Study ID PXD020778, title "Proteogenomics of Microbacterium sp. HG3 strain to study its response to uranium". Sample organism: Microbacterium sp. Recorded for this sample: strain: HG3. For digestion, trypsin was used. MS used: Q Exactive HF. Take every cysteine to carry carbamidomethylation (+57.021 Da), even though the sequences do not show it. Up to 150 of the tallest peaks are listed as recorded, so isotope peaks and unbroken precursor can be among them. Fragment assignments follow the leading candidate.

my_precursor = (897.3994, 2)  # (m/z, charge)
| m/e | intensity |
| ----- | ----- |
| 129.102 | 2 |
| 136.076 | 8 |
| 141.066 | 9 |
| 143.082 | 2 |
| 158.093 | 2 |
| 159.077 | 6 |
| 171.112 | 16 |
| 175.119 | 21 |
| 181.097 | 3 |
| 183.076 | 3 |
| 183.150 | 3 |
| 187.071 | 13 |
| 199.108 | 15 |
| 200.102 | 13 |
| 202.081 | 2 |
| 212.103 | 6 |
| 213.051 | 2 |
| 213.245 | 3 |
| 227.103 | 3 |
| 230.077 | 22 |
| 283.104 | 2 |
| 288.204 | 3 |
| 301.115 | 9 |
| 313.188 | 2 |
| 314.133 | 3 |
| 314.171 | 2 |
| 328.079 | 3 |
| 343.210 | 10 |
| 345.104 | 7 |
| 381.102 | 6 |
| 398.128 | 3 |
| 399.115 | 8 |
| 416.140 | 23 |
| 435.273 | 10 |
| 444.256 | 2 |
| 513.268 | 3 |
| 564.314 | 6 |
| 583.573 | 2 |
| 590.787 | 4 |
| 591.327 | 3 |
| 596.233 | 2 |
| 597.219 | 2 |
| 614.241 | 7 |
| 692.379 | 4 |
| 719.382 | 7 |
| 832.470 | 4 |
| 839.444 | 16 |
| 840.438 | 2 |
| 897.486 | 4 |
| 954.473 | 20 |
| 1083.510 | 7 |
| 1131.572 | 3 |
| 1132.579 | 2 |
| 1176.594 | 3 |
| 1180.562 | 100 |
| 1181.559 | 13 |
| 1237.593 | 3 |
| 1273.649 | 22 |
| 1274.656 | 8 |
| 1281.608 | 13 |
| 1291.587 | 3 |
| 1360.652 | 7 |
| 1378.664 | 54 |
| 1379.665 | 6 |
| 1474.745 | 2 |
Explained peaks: 175.119 = y1 +R, 288.204 = y2 +L, 435.273 = y3 +F, 564.314 = y4 +E, 692.379 = y5 +Q, 839.444 = y6 +F, 954.473 = y7 +D, 1083.510 = y8 +E, 1180.562 = y9 +P, 590.787 = y9(2+), 1281.608 = y10 +T, 1378.664 = y11 +P, 187.071 = b2 +AD, 301.115 = b3 +N, 416.140 = b4 +D, 614.241 = b6 +PT, 158.093 = y1-17, 1360.652 = y11-18, 283.104 = b3-18, 398.128 = b4-18, 399.115 = b4-17, 596.233 = b6-18, 597.219 = b6-17, 159.077 = a2, 171.112 = internal-PT-28, 181.097 = internal-PT-18, 199.108 = internal-PT, 202.081 = internal-DN-28, 227.103 = internal-PE, 230.077 = internal-DN, 314.133 = internal-DPT, 345.104 = internal-DND, 1181.559 = y9 iso1, 1379.665 = y11 iso1
Plausible peptides: {"ADNDPTPEDFQEFLR": "very high"}
Mods: none; Formula: C78H112N20O29; Precursor error: -3.4 ppm; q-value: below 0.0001; Neutral mass: 1792.784 Da; Order not shown by the fragments: A1-D2